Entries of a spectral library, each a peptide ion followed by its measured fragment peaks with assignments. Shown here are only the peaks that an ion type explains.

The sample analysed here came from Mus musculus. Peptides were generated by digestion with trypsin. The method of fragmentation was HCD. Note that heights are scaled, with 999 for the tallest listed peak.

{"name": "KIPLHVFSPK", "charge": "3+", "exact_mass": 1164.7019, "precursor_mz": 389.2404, "mzs": [110.072, 120.081, 129.102, 130.087, 147.113, 225.159, 226.154, 244.165, 286.681, 295.194, 331.197, 348.203, 357.700, 414.241, 462.768, 471.234, 478.266, 577.334, 681.373, 714.393, 827.474], "intensities": [833, 460, 999, 92, 218, 89, 86, 439, 89, 74, 148, 127, 293, 99, 222, 72, 151, 236, 106, 222, 70], "annotation": ["H immonium", "F immonium", "y1-H2O", "y1-NH3", "y1", "b2-NH3", "y2-H2O", "y2", "b5-NH3²⁺", "b5²⁺", "y3", "PLH internal", "y6²⁺", "y7²⁺", "y8²⁺", "HVFS internal", "y4", "y5", "PLHVFS internal", "y6", "y7"]}
Certainty: 99%

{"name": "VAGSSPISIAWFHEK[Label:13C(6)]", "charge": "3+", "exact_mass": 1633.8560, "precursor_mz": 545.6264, "mzs": [102.055, 110.072, 120.081, 135.122, 143.118, 153.133, 159.091, 171.113, 200.139, 228.134, 280.164, 298.176, 419.234, 566.303, 617.337, 752.378, 823.417, 936.503, 1023.534], "intensities": [110, 319, 664, 416, 999, 162, 142, 543, 140, 234, 104, 192, 258, 159, 218, 132, 254, 117, 323], "annotation": ["E immonium", "H immonium", "F immonium", "y1-H2O", "a2", "y1", "W immonium", "b2", "a3", "b3", "SPI-H2O internal", "SPI internal", "y3", "y4", "y10²⁺", "y5", "y6", "y7", "y8"]}
Certainty: 99%

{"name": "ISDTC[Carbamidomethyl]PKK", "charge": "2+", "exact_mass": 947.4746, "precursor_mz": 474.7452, "mzs": [129.102, 147.113, 173.129, 201.124, 226.154, 372.260, 418.203, 532.291, 633.339, 748.366, 817.385, 835.398], "intensities": [310, 42, 291, 176, 371, 481, 39, 74, 278, 314, 45, 999], "annotation": ["y1-H2O", "y1", "a2", "b2", "PK internal", "y3", "y7²⁺", "y4", "y5", "y6", "y7-H2O", "y7"]}
Certainty: 99%

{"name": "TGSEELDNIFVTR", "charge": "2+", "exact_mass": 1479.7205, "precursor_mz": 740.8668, "mzs": [102.055, 120.081, 131.082, 159.076, 175.119, 228.097, 246.108, 276.167, 357.138, 375.234, 522.303, 635.386, 690.339, 749.430, 864.456, 977.541, 1106.585], "intensities": [263, 999, 191, 534, 648, 241, 199, 353, 191, 192, 570, 173, 150, 449, 757, 589, 382], "annotation": ["E immonium", "F immonium", "a2", "b2", "y1", "b3-H2O", "b3", "y2", "b4-H2O", "y3", "y4", "y5", "y12²⁺", "y6", "y7", "y8", "y9"]}
Certainty: 99%

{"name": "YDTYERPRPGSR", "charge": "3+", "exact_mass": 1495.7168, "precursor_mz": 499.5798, "mzs": [102.055, 112.087, 136.076, 175.119, 208.616, 217.082, 251.103, 279.097, 335.193, 404.730, 406.883, 413.244, 416.225, 469.251, 493.576, 550.784, 601.308, 609.819, 652.352, 658.821, 667.334], "intensities": [60, 64, 990, 138, 76, 75, 140, 131, 123, 91, 999, 102, 316, 192, 94, 147, 365, 87, 55, 430, 111], "annotation": ["E immonium", "R-NH3 immonium", "Y immonium", "y1", "y4²⁺", "DT internal", "a2", "b2", "y6²⁺", "y7-NH3²⁺", "y10³⁺", "y7²⁺", "y4", "y8-NH3²⁺", "prec-H2O³⁺", "y9-NH3²⁺", "y10-NH3²⁺", "y10²⁺", "y6-NH3", "y11-NH3²⁺", "y11²⁺"]}
Certainty: 99%